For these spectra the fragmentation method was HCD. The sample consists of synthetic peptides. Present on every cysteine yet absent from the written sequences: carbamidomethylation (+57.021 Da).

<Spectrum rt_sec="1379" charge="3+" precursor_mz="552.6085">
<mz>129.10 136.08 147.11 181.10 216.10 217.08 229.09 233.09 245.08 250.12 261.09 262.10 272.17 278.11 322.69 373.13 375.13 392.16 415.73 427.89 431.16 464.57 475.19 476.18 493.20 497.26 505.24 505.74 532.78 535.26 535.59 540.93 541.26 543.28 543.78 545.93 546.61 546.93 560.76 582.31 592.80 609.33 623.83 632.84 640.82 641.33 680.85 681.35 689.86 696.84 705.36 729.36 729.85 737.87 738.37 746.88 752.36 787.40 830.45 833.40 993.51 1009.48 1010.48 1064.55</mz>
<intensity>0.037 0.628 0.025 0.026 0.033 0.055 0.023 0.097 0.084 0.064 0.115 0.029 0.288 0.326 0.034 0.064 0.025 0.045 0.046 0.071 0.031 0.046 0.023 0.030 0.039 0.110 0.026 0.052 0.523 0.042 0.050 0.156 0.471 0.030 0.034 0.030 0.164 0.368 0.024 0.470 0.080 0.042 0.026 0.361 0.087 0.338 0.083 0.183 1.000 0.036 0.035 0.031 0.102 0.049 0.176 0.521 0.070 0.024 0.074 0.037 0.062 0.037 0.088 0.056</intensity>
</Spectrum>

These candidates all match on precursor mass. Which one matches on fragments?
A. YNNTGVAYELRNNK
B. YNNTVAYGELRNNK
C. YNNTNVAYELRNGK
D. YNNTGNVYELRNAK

The answer is B. The matched b and y ions number 10 for A, 15 for B, 8 for C and 8 for D.

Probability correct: 99%
Peaks accounted for: 129.10 = y1-H2O, 136.08 = imm Y, 147.11 = y1, 216.10 = int NT, 229.09 = int NN, 250.12 = a2, 261.09 = b2-NH3, 278.11 = b2, 322.69 = y5++, 375.13 = b3-NH3, 392.16 = b3, 415.73 = y7++, 475.19 = b4-H2O, 476.18 = b4-NH3, 493.20 = b4, 497.26 = y8++, 532.78 = y9++, 546.61 = prec-H2O+++, 546.93 = prec-NH3+++, 582.31 = y10++, 623.83 = y11-H2O++, 632.84 = y11++, 680.85 = y12-H2O++, 681.35 = y12-NH3++, 689.86 = y12++, 737.87 = y13-H2O++, 738.37 = y13-NH3++, 746.88 = y13++, 830.45 = y7, 993.51 = y8, 1064.55 = y9